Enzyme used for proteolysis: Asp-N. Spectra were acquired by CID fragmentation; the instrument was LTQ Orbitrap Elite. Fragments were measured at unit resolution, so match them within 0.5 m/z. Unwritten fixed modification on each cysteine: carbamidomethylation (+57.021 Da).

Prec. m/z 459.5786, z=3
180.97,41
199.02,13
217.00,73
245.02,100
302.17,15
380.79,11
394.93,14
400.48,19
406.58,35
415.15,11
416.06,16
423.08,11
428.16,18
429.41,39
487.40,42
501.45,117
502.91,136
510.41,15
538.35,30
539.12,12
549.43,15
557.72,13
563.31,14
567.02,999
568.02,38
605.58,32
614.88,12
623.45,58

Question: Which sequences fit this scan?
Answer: DEGAFYAKHLIL, probability 99%

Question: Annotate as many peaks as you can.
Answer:
y10^2 or b10^2	567.02
y8^2	502.91
b9-H2O^2	501.45
b2 or y2	245.02
a2	217.00
y7^2	429.41
y9^2	538.35

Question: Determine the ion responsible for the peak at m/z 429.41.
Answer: The identity of the m/z 429.41 peak is y7^2: the last 7 residues (YAKHLIL), charge 2+.

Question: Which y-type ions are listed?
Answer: y7, y8 and y9.

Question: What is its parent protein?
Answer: Homoaconitase, mitochondrial (lys2, Q9UT74), residues 327 to 338.